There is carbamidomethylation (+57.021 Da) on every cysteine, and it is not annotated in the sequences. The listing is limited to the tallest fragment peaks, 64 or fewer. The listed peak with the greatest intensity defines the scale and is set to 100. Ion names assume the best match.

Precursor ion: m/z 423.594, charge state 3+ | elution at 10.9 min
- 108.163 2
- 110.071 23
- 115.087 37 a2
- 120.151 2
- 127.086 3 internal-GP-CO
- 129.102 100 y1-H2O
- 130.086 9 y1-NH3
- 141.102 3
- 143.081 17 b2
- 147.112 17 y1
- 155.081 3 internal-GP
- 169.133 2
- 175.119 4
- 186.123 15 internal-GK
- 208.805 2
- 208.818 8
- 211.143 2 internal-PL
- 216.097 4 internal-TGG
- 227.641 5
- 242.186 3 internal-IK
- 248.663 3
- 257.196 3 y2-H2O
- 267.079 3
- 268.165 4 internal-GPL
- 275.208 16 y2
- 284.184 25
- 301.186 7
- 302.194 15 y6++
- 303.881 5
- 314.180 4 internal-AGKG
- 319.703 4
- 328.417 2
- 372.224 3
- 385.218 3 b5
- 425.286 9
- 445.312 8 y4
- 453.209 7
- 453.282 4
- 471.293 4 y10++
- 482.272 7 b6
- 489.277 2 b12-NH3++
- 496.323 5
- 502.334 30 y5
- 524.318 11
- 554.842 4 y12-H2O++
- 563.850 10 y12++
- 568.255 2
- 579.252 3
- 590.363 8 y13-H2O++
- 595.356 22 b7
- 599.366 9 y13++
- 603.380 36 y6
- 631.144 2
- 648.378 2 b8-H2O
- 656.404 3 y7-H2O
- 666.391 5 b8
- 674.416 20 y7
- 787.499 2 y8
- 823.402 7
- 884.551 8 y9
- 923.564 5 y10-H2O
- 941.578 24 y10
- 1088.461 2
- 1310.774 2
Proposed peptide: AAGKGPLATGGIKK, 99%
PTMs: none; Molecular formula: C56H101N17O16; Share of listed intensity explained: 74%; Cleavages seen: 11 of 13; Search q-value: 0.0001; Species: Homo sapiens; Precursor neutral mass: 1267.760 Da; Residues whose order the peaks leave open: G3-K4, G11-I12

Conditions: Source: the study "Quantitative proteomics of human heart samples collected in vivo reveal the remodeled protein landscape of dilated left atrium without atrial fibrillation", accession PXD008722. The material is from Homo sapiens. Recorded for this sample: material: right atrium biopsy; clinical group: mitral valve regurgitation; fraction: 2. Protein digestion was performed with trypsin. Precursors were fragmented using HCD; instrument: Q Exactive.